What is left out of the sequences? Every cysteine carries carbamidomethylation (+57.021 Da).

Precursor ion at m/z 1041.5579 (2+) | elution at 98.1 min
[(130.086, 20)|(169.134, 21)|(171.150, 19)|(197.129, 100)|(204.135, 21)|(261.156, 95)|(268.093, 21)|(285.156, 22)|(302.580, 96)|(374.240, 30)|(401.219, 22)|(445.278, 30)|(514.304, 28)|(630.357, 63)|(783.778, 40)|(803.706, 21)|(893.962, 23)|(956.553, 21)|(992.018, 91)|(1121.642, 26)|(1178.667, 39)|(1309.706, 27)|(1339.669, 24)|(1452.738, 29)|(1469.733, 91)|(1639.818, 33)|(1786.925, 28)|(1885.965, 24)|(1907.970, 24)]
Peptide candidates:
- VPVFGICMGHQLLGQALGGK (very strong, 99%)
Modified residues: only the fixed ones | Chemical formula: C93H152N26O24S2 | Calculated mass: 2081.0914 Da | Matched intensity: 74%
Labelled peaks: 204.135 is y2 | 261.156 is y3 | 374.240 is y4 | 445.278 is y5 | 630.357 is y7 | 1121.642 is y11 | 1178.667 is y12 | 1309.706 is y13 | 1469.733 is y14 | 1786.925 is y17 | 893.962 is y17²⁺ | 1885.965 is y18 | 992.018 is y19²⁺ | 197.129 is b2 | 1339.669 is b12 | 1452.738 is b13 | 130.086 is y1-NH3 | 169.134 is a2 | 401.219 is internal-PVFG | 514.304 is internal-PVFGI

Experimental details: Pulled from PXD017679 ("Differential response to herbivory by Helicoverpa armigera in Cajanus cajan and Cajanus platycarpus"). Derived from Cajanus cajan. Experimental condition: material: leaf. Enzyme used for proteolysis: trypsin. Mass spectrometer: Q Exactive HF.